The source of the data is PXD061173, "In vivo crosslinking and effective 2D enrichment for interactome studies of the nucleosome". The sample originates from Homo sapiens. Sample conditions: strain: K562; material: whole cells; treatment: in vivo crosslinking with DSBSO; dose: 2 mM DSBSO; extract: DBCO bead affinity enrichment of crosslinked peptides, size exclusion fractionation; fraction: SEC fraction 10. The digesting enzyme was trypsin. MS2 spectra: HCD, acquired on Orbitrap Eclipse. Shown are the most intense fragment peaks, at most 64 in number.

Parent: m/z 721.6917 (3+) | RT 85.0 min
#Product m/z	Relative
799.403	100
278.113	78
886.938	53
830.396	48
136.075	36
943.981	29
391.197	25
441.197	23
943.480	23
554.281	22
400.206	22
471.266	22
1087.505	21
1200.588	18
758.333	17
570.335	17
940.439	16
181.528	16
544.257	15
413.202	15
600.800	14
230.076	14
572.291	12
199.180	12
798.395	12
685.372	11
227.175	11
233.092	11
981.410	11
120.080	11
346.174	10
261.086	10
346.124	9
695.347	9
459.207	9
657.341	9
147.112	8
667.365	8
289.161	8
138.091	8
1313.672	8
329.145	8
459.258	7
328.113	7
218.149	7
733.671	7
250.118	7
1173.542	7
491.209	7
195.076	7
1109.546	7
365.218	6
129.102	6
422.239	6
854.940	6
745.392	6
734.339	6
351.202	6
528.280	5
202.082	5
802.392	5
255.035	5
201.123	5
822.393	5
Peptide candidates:
  YNILGTNTIMDKMM(+15.99)VAGFK [35%]
  YNILGTNTIM(+15.99)DKMMVAGFK [30%]
  YNILGTNTIMDKM(+15.99)MVAGFK [25%]
The peaks do not settle the modification site.
From protein: Heterogeneous nuclear ribonucleoprotein U (HNRNPU, Q00839)
Position in protein: 525-543
Species: Homo sapiens
Measured neutral mass: 2162.053 Da
Explained peaks, taking the likeliest candidate: y1 147.11; y3 351.20; y4 422.24; y10 1173.54; y15^2 830.40; y16^2 886.94; y17^2 943.48; b2 278.11; b3 391.20; y1-H2O 129.10; y10-CH4SO 1109.55; y15-CH4SO^2 798.40; y16-CH4SO^2 854.94; b2-NH3 261.09; a2 250.12; imm F 120.08; imm Y 136.08; y17^2 13C 943.98